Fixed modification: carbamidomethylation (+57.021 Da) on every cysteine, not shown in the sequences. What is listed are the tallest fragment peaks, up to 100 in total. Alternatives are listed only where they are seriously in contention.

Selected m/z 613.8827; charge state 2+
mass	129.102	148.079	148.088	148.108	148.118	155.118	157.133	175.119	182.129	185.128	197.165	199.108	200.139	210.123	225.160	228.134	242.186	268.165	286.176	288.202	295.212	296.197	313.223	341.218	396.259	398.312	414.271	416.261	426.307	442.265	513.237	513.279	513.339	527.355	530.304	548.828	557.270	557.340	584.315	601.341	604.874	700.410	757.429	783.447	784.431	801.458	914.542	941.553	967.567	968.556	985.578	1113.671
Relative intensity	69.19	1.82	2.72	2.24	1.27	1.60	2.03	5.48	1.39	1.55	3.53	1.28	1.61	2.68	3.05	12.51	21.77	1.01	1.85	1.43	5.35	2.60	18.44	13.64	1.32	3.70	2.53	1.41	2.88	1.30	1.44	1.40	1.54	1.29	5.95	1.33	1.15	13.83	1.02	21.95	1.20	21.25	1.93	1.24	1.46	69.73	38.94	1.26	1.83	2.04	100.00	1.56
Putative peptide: LKAITVANQIR
Posterior probability: 0.99
Formula: C54H99N17O15; Error: +0.2 ppm; Share of listed intensity explained: 75%; Bonds covered: 10 of 10; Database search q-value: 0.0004; Order not fixed by the main ion series: none
Fragment assignments: {"int AI-28": 157.133, "y1": 175.119, "int AI": 185.128, "int KA": 200.139, "b2-17": 225.160, "b2": 242.186, "int AIT-18": 268.165, "int AIT": 286.176, "y2": 288.202, "b3-18": 295.212, "b3-17": 296.197, "b3": 313.223, "a4": 398.312, "int KAIT": 414.271, "y3": 416.261, "b4": 426.307, "y4-17": 513.279, "b5": 527.355, "y4": 530.304, "y10-17^2": 548.828, "y10^2": 557.340, "y5-17": 584.315, "y5": 601.341, "prec-18^2": 604.874, "y6": 700.410, "y7-18": 783.447, "y7-17": 784.431, "y7": 801.458, "y8": 914.542, "y9-18": 967.567, "y9-17": 968.556, "y9": 985.578, "y10": 1113.671}

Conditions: Protein cleavage by trypsin. Mass spectrometer: Orbitrap Fusion.